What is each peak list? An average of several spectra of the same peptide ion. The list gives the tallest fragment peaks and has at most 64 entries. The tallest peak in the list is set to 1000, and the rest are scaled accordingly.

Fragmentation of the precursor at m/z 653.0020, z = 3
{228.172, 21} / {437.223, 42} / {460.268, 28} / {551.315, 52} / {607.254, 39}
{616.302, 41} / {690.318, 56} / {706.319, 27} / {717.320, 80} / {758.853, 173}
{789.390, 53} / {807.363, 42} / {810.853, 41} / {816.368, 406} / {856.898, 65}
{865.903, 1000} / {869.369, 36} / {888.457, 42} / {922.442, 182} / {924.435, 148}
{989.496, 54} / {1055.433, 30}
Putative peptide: LLVDFENHTVVDDEALK (confidence 99%)
Modifications: none
Molecular formula: C87H137N21O30
Calculated mass: 1955.9840 Da
Cleavages seen: 9 of 16
Residues the ladder does not order: F5-H8, E14-K17
What each peak is: y4 at 460.268, y6 +DD at 690.318, y7 +V at 789.390, y8 +V at 888.457, y9 +T at 989.496, y13++ at 758.853, y14++ +D at 816.368, y15++ +V at 865.903, y16++ +L at 922.442, y14-H2O++ at 807.363, y15-H2O++ at 856.898

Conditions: Taxon: Zea mays. Which fragmentation method? CID.